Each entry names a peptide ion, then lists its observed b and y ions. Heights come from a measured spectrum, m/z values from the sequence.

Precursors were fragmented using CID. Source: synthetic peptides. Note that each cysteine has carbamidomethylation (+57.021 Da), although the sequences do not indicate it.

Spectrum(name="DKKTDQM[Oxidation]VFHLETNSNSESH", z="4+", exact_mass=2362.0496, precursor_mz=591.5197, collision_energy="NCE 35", masses=[196.771, 230.095, 237.140, 243.109, 244.129, 287.117, 288.469, 294.653, 321.492, 330.633, 358.682, 370.515, 372.224, 387.654, 416.201, 418.850, 432.200, 438.178, 453.896, 459.183, 467.872, 473.272, 481.734, 496.910, 502.699, 530.592, 549.907, 555.268, 559.241, 568.607, 573.226, 592.593, 597.617, 623.798, 627.771, 630.936, 635.632, 660.258, 664.618, 680.340, 701.305, 707.316, 716.357, 736.667, 744.861, 750.015, 750.839, 774.301, 795.385, 824.357, 852.406, 863.393, 875.349, 888.386, 895.923, 945.900, 952.944, 962.461, 996.424, 1004.392, 1117.476], heights=[1.0, 2.0, 2.0, 19.0, 6.0, 3.0, 1.0, 8.0, 4.0, 5.0, 2.0, 2.0, 8.0, 3.0, 12.0, 3.0, 5.0, 6.0, 15.0, 52.0, 5.0, 11.0, 7.0, 100.0, 4.0, 37.0, 17.0, 16.0, 30.0, 51.0, 50.0, 1.0, 22.0, 43.0, 4.0, 16.0, 11.0, 35.0, 14.0, 23.0, 18.0, 34.0, 7.0, 16.0, 37.0, 4.0, 11.0, 21.0, 17.0, 6.0, 45.0, 4.0, 26.0, 11.0, 22.0, 2.0, 6.0, 3.0, 4.0, 7.0, 2.0], label=["b5^3", "y4^2", "b4^2", "y2", "b2", "y5^2", "b7^3", "b5^2", "b8^3", "y6^2", "b6^2", "b9^3", "b3", "y7^2", "b10^3", "y11^3", "b7^2", "y8^2", "b11^3", "y4", "y12^3", "b4", "b8^2", "b12^3", "y9^2", "b13^3", "y14^3", "b9^2", "y10^2", "b14^3", "y5", "y15^3", "b15^3", "b10^2", "y11^2", "y16^3", "b16^3", "y6", "y17^3", "b11^2", "y12^2", "y18^3", "b6", "b19^3", "b12^2", "y19^3", "y13^2", "y7", "b13^2", "y14^2", "b14^2", "b7", "y8", "y15^2", "b15^2", "y16^2", "b16^2", "b8", "y17^2", "y9", "y10"])

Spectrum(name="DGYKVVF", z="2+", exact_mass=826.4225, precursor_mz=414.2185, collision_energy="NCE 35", masses=[166.086, 173.056, 265.155, 331.679, 336.119, 356.705, 364.223, 464.214, 492.318, 563.282, 655.381, 662.351], heights=[56.0, 3.0, 6.0, 3.0, 6.0, 2.0, 1.0, 2.0, 13.0, 9.0, 10.0, 100.0], label=["y1", "b2", "y2", "b6^2", "b3", "y6^2", "y3", "b4", "y4", "b5", "y5", "b6"])

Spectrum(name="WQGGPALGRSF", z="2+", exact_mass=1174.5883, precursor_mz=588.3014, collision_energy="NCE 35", masses=[253.118, 315.145, 372.167, 374.211, 402.722, 409.219, 429.188, 431.233, 462.246, 466.241, 495.262, 505.762, 526.241, 579.325, 597.278, 650.362, 710.362, 747.415, 767.383, 804.436, 861.458, 923.485, 989.516], heights=[2.0, 21.0, 4.0, 1.0, 2.0, 3.0, 10.0, 2.0, 5.0, 32.0, 7.0, 10.0, 7.0, 58.0, 4.0, 1.0, 11.0, 21.0, 3.0, 12.0, 100.0, 4.0, 3.0], label=["y2", "b2", "b3", "y7^2", "y8^2", "y3", "b4", "y9^2", "b9^2", "y4", "y10^2", "b10^2", "b5", "y5", "b6", "y6", "b7", "y7", "b8", "y8", "y9", "b9", "y10"])

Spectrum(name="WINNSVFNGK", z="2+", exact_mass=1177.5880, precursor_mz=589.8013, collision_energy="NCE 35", masses=[204.134, 300.171, 318.177, 414.214, 440.220, 465.246, 496.762, 528.257, 564.314, 615.289, 651.346, 714.357, 765.389, 861.425, 879.432, 975.468, 992.516, 1032.490], heights=[3.9, 20.8, 6.5, 5.2, 2.6, 23.4, 5.2, 5.2, 16.9, 5.2, 9.1, 5.2, 11.7, 5.2, 100.0, 2.6, 6.5, 2.6], label=["y2", "b2", "y3", "b3", "y8^2", "y4", "y9^2", "b4", "y5", "b5", "y6", "b6", "y7", "b7", "y8", "b8", "y9", "b9"])

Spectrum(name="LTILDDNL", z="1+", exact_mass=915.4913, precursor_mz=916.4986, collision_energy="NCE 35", masses=[328.223, 361.172, 441.307, 476.199, 556.334, 589.283, 671.361, 702.367, 785.404, 803.415], heights=[13.6, 4.5, 47.7, 18.2, 52.3, 95.5, 84.1, 86.4, 100.0, 13.6], label=["b3", "y3", "b4", "y4", "b5", "y5", "b6", "y6", "b7", "y7"])

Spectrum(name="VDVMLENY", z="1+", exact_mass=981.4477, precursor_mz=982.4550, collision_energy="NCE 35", masses=[296.124, 314.171, 425.167, 445.212, 538.251, 558.296, 669.291, 687.338, 768.360, 801.381, 883.387], heights=[2.0, 3.0, 7.0, 6.0, 19.0, 28.0, 26.0, 73.0, 8.0, 100.0, 1.0], label=["y2", "b3", "y3", "b4", "y4", "b5", "y5", "b6", "y6", "b7", "y7"])

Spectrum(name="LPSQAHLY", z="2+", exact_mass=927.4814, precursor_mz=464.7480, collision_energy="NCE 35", masses=[182.081, 211.144, 295.165, 317.669, 359.680, 374.211, 408.206, 426.235, 432.224, 503.261, 631.320, 634.331, 718.352, 747.415, 815.405], heights=[11.0, 9.0, 10.0, 9.0, 11.0, 15.0, 100.0, 2.0, 4.0, 5.0, 3.0, 19.0, 23.0, 6.0, 11.0], label=["y1", "b2", "y2", "b6^2", "y6^2", "b7^2", "y7^2", "b4", "y3", "y4", "y5", "b6", "y6", "b7", "y7"])

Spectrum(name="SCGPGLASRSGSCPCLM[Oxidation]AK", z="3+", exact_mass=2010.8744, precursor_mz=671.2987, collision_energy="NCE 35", masses=[248.070, 305.091, 368.180, 448.195, 572.250, 638.300, 639.272, 643.287, 685.305, 720.823, 735.353, 777.365, 805.876, 854.402, 882.913, 895.383], heights=[5.5, 1.8, 3.6, 1.8, 3.6, 1.8, 12.7, 5.5, 10.9, 34.5, 10.9, 7.3, 3.6, 32.7, 100.0, 1.8], label=["b2", "b3", "y6^2", "y7^2", "b6", "y5", "b13^2", "b7", "y12^2", "y13^2", "y6", "y14^2", "y15^2", "y16^2", "y17^2", "y7"])

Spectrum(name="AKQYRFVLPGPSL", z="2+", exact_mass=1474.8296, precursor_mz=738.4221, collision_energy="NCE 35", masses=[316.187, 373.208, 470.261, 503.795, 552.322, 580.832, 583.345, 629.359, 638.856, 647.362, 672.875, 682.413, 702.904, 893.499, 1006.583, 1103.636, 1148.646, 1160.657, 1276.705], heights=[7.0, 2.0, 65.0, 1.0, 3.0, 2.0, 17.0, 4.0, 1.0, 2.0, 11.0, 4.0, 2.0, 21.0, 100.0, 3.0, 3.0, 4.0, 3.0], label=["y3", "y4", "y5", "b8^2", "b9^2", "b10^2", "y6", "b11^2", "y11^2", "b5", "b12^2", "y7", "y12^2", "b7", "b8", "b9", "y10", "b10", "y11"])

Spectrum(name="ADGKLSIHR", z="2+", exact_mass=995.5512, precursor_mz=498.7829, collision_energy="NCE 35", masses=[175.119, 187.071, 286.656, 312.178, 313.193, 372.188, 377.240, 405.751, 425.262, 463.264, 485.272, 512.294, 572.304, 625.378, 685.388, 810.494, 822.447], heights=[7.0, 1.0, 2.0, 7.0, 2.0, 18.0, 4.0, 100.0, 6.0, 7.0, 11.0, 31.0, 7.0, 37.0, 2.0, 1.0, 6.0], label=["y1", "b2", "b6^2", "y2", "y5^2", "b4", "y6^2", "y7^2", "y3", "y8^2", "b5", "y4", "b6", "y5", "b7", "y7", "b8"])

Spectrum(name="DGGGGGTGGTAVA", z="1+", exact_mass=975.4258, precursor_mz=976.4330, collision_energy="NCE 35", masses=[559.211, 616.232, 633.320, 690.342, 717.280, 747.363, 788.317, 804.385, 887.385], heights=[1.9, 1.9, 3.8, 3.8, 5.8, 3.8, 23.1, 5.8, 100.0], label=["b8", "b9", "y8", "y9", "b10", "y10", "b11", "y11", "b12"])

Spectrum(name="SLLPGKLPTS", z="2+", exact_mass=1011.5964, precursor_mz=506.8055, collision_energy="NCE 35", masses=[201.123, 304.150, 314.207, 350.205, 406.747, 417.234, 454.284, 602.351, 699.404, 709.461, 812.488], heights=[21.0, 2.0, 43.0, 21.0, 35.0, 1.0, 2.0, 1.0, 100.0, 2.0, 4.0], label=["b2", "y3", "b3", "y7^2", "y8^2", "y4", "b9^2", "y6", "y7", "b7", "y8"])